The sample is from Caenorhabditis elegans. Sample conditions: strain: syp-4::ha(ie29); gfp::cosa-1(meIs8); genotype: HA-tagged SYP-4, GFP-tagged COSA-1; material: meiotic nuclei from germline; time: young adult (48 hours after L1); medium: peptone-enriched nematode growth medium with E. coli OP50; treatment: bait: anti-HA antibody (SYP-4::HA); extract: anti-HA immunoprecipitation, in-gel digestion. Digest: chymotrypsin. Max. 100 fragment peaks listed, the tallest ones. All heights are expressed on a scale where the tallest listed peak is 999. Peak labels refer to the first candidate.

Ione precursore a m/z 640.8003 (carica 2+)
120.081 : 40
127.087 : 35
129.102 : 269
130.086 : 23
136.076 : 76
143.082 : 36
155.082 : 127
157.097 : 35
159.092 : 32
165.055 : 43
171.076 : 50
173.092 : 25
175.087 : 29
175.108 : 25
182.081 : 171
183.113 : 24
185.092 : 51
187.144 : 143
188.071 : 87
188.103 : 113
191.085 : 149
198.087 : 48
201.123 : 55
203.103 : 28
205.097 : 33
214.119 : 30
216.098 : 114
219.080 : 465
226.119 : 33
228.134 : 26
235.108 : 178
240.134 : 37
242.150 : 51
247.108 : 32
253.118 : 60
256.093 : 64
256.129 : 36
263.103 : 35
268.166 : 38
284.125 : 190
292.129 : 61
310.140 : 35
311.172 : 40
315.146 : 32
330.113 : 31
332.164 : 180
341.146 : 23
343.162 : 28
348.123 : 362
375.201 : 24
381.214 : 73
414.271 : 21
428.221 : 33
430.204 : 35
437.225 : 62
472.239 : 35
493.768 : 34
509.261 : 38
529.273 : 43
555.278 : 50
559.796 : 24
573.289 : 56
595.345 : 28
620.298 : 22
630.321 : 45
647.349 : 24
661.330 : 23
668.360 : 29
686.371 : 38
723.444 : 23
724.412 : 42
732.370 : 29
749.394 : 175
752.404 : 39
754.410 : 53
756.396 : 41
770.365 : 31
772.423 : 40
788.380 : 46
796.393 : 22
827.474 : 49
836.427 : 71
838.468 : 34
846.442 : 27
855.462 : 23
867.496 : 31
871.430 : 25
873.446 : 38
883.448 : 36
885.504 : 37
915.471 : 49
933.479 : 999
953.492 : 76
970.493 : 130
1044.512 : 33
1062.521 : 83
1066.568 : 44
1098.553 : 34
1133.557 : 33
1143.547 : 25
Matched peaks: y1 +Y = 182.081, y6 = 749.394, y6++ = 375.201, y7 +S = 836.427, y8 +P = 933.479, y9 +E = 1062.521, y10 +A = 1133.557, b2 +M[Oxidation]A = 219.080, b3 +E = 348.123, y6-NH3 = 732.370, y8-H2O = 915.471, y9-H2O = 1044.512, b2-CH4SO = 155.082, b3-CH4SO = 284.125, b3-H2O = 330.113, a2 = 191.085, immonium Y = 136.076
Interpretation: M[Oxidation]AEPSPSRNLY
Chance of being right: 0.99
Not ruled out: nothing close
Formula: C54H85N15O19S
Theoretical neutral mass: 1279.5867 Da
Explained intensity: 43%
Bond coverage: 6 of 10
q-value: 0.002
Precursor neutral mass: 1279.586 Da
Order not fixed by the main ion series: P6-L10